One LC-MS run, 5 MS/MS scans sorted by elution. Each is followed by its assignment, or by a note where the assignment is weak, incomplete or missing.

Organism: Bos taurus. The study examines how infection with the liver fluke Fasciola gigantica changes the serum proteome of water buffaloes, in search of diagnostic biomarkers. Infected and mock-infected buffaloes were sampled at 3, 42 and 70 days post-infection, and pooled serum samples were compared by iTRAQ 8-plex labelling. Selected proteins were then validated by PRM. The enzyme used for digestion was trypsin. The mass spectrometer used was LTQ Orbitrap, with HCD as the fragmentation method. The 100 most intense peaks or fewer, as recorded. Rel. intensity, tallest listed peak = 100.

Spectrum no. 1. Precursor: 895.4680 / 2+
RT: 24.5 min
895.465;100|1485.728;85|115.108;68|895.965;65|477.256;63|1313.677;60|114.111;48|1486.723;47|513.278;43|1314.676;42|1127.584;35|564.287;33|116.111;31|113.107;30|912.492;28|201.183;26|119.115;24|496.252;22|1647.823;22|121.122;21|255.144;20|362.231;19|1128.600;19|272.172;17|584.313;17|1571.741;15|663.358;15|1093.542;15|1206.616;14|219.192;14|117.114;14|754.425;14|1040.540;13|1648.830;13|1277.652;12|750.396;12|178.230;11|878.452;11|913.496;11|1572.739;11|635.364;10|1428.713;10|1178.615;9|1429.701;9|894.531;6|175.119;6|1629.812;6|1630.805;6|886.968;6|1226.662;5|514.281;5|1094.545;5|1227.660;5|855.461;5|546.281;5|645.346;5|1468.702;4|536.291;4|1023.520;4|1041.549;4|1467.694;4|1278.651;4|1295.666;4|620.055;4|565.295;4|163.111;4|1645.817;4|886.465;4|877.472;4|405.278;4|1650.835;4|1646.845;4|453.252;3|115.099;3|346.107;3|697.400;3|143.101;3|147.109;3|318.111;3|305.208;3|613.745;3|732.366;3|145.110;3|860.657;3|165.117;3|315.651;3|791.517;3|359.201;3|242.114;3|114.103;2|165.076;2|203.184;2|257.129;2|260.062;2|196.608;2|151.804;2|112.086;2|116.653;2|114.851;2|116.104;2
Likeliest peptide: [+304.2054]-GDSVSQGTGLAPGSPR (secure, 99%)
Explained intensity: 72% | Cleavages seen: 14 of 15 | Precursor neutral mass: 1788.921 Da
Peak annotations: 895.465 [parent²⁺]; 115.108 [reporter ion]; 895.965 [parent²⁺ M+1]; 477.256 [b2]; 1313.677 [y14]; 114.111 [reporter ion]; 513.278 [y5]; 1314.676 [y14 M+1]; 1127.584 [y12]; 564.287 [b3]; 116.111 [reporter ion]; 113.107 [reporter ion]; 912.492 [y10]; 119.115 [reporter ion]; 496.252 [y5-NH3]; 121.122 [reporter ion]; 255.144 [y2-NH3]; 362.231 [b1]; 272.172 [y2]; 584.313 [y6]; 663.358 [b4]; 1093.542 [b9]; 1206.616 [b10]; 117.114 [reporter ion]; 754.425 [y8]; 1040.540 [y11]; 1277.652 [b11]; 750.396 [b5]; 878.452 [b6]; 913.496 [y10 M+1]; 635.364 [a4]; 1428.713 [y15]; 175.119 [y1]; 886.968 [parent-NH3²⁺]; 1226.662 [y13]; 514.281 [y5 M+1]; 1094.545 [b9 M+1]; 1227.660 [y13 M+1]; 855.461 [y9]; 546.281 [b3-H2O]; 645.346 [b4-H2O]; 536.291 [a3]; 1023.520 [y11-NH3]; 1041.549 [y11 M+1]; 1278.651 [b11 M+1]; 1295.666 [y14-H2O]; 565.295 [b3 M+1]; 886.465 [parent-H2O²⁺]; 697.400 [y7]; 359.201 [y3]; 242.114 [internal PGS]; 114.103 [reporter ion]; 112.086 [R-NH3 immonium]; 116.104 [reporter ion]

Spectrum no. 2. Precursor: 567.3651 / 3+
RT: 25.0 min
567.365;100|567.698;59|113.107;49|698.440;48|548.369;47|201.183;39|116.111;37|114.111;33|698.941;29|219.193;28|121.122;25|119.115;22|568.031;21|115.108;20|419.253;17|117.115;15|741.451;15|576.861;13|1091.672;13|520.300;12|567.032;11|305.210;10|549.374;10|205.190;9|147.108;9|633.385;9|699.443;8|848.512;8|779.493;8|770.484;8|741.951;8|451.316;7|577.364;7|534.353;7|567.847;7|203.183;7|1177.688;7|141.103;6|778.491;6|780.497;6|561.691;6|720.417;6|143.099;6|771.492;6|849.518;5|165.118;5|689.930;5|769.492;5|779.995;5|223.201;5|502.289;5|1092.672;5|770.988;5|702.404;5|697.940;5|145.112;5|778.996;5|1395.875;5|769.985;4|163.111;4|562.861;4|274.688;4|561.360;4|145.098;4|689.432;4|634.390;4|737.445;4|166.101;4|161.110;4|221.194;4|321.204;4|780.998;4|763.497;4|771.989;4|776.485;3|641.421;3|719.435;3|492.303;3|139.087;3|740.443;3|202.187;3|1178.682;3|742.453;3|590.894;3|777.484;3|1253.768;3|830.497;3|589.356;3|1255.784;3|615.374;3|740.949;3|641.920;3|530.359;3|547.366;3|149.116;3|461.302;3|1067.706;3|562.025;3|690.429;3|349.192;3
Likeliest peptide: [+304.2054]-TNISK[+304.2054]PK[+304.2054] (favoured, 65%); or [+304.2054]-NTISK[+304.2054]PK[+304.2054] (outside chance, 35%)
Precursor neutral mass: 1699.073 Da
Peak annotations (top candidate): 567.365 [parent³⁺]; 567.698 [parent³⁺ M+1]; 113.107 [reporter ion]; 548.369 [y2]; 116.111 [reporter ion]; 114.111 [reporter ion]; 121.122 [reporter ion]; 119.115 [reporter ion]; 568.031 [parent³⁺ M+2]; 115.108 [reporter ion]; 117.115 [reporter ion]; 576.861 [b5²⁺]; 520.300 [b2]; 305.210 [whole tag]; 549.374 [y2 M+1]; 633.385 [b3]; 451.316 [y1]; 577.364 [b5²⁺ M+1]; 534.353 [y4²⁺]; 561.691 [parent-NH3³⁺]; 720.417 [b4]; 502.289 [b2-H2O]; 702.404 [b4-H2O]; 274.688 [y2²⁺]; 561.360 [parent-H2O³⁺]; 634.390 [b3 M+1]; 492.303 [a2]; 590.894 [y5²⁺]; 615.374 [b3-H2O]; 530.359 [y2-H2O]; 1067.706 [y4]; 562.025 [parent-NH3³⁺ M+1]

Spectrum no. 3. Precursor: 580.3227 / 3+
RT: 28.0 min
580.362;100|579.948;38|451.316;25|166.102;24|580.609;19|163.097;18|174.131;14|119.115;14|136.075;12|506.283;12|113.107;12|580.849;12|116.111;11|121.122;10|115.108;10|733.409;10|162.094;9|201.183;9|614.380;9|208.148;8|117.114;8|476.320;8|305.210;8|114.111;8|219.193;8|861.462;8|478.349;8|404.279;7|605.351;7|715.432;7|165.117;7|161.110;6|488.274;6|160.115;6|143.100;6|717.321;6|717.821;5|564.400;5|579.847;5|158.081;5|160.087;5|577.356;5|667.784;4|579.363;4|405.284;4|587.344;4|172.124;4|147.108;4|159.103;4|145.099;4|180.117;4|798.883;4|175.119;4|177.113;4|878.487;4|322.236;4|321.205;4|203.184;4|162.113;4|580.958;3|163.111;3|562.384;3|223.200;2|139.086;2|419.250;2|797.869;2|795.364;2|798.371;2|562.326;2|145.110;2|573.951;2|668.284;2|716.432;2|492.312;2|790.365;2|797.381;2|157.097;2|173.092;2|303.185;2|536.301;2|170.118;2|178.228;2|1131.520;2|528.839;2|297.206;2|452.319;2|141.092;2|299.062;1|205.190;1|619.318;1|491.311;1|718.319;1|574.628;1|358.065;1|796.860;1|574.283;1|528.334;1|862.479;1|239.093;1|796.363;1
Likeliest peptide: [+304.2054]-GGSVQQYTYK[+304.2054] (secure, 99%)
Explained intensity: 30% | Cleavages seen: 8 of 9 | Precursor neutral mass: 1737.946 Da
Peak annotations: 451.316 [y1]; 119.115 [reporter ion]; 136.075 [Y immonium]; 506.283 [b3]; 113.107 [reporter ion]; 116.111 [reporter ion]; 121.122 [reporter ion]; 115.108 [reporter ion]; 733.409 [b5]; 614.380 [y2]; 117.114 [reporter ion]; 305.210 [whole tag]; 114.111 [reporter ion]; 861.462 [b6]; 605.351 [b4]; 715.432 [y3]; 488.274 [b3-H2O]; 577.356 [a4]; 587.344 [b4-H2O]; 878.487 [y4]; 419.250 [b2]; 716.432 [y3 M+1]; 452.319 [y1 M+1]

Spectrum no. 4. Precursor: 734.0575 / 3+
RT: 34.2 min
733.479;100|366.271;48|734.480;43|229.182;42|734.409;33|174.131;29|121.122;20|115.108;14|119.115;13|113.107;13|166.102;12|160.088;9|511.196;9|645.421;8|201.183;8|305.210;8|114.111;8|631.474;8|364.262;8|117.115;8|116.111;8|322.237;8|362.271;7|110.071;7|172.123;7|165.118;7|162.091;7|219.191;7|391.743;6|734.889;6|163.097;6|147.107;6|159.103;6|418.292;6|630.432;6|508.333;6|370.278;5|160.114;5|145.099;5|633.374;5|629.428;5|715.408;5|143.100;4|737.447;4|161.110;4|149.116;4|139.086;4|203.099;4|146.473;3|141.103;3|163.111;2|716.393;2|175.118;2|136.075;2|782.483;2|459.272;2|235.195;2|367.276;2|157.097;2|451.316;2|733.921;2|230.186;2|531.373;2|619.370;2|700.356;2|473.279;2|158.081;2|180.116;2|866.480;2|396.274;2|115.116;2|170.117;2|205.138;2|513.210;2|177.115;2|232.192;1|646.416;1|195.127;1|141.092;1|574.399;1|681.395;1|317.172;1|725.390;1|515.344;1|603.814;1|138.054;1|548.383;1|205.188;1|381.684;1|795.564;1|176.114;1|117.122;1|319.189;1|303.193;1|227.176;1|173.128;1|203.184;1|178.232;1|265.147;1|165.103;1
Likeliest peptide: [+304.2054]-LINHYM[+15.9949]NQETQGK[+304.2054] (probable, 90%)
Explained intensity: 21% | Cleavages seen: 10 of 12 | Precursor neutral mass: 2199.151 Da
Peak annotations: 121.122 [reporter ion]; 115.108 [reporter ion]; 119.115 [reporter ion]; 113.107 [reporter ion]; 645.421 [b3]; 305.210 [whole tag]; 114.111 [reporter ion]; 117.115 [reporter ion]; 116.111 [reporter ion]; 110.071 [H immonium]; 391.743 [b4²⁺]; 418.292 [b1]; 508.333 [y2]; 737.447 [y4]; 136.075 [Y immonium]; 782.483 [b4]; 451.316 [y1]; 531.373 [b2]; 619.370 [y3-NH3]; 473.279 [b5²⁺]; 866.480 [y5]; 115.116 [reporter ion]; 603.814 [b7²⁺]; 117.122 [reporter ion]

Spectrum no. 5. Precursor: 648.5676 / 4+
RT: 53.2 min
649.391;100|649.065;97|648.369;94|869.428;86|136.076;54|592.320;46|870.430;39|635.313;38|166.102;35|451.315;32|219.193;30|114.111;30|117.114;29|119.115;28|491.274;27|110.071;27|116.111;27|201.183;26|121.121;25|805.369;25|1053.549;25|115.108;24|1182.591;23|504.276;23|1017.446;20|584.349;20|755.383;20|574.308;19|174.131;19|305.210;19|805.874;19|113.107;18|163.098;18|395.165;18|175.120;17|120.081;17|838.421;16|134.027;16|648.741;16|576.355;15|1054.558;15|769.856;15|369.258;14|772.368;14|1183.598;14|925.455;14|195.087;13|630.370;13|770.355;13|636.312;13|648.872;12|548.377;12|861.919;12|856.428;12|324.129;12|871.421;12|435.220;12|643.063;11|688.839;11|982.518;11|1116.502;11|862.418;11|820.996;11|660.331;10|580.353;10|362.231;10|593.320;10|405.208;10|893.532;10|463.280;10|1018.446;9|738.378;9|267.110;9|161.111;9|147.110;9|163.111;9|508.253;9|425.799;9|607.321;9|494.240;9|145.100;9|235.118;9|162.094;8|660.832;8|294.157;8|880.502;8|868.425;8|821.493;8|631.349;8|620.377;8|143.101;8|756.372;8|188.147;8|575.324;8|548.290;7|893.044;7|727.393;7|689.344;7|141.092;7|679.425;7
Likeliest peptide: [+304.2054]-GETYTC[+58.0055]VVGHEALPHMVTER (probable, 90%)
Precursor neutral mass: 2590.241 Da
Peak annotations: 869.428 [y7]; 136.076 [Y immonium]; 592.320 [b3]; 870.430 [y7 M+1]; 635.313 [y5]; 114.111 [reporter ion]; 117.114 [reporter ion]; 119.115 [reporter ion]; 491.274 [b2]; 110.071 [H immonium]; 116.111 [reporter ion]; 121.121 [reporter ion]; 805.369 [b12²⁺]; 1053.549 [y9]; 115.108 [reporter ion]; 1182.591 [y10]; 504.276 [y4]; 1017.446 [b6]; 755.383 [b4]; 574.308 [b3-H2O]; 305.210 [whole tag]; 805.874 [b12²⁺ M+1]; 113.107 [reporter ion]; 395.165 [internal GHEA]; 175.120 [y1]; 838.421 [b5-H2O]; 1054.558 [y9 M+1]; 769.856 [b11²⁺]; 772.368 [y6]; 1183.598 [y10 M+1]; 195.087 [internal GH]; 770.355 [b11²⁺ M+1]; 636.312 [y5 M+1]; 861.919 [b13²⁺]; 856.428 [b5]; 324.129 [internal GHE]; 435.220 [y7²⁺]; 688.839 [y12²⁺]; 982.518 [y8]; 1116.502 [b7]; 862.418 [b13²⁺ M+1]; 660.331 [y11²⁺]; 362.231 [b1]; 593.320 [b3 M+1]; 405.208 [y3]; 463.280 [a2]; 1018.446 [b6 M+1]; 738.378 [y13²⁺]; 267.110 [internal HE]; 235.118 [internal PH]; 660.832 [y11²⁺ M+1]; 294.157 [internal VGH]; 868.425 [y15²⁺]; 727.393 [a4]; 689.344 [y12²⁺ M+1]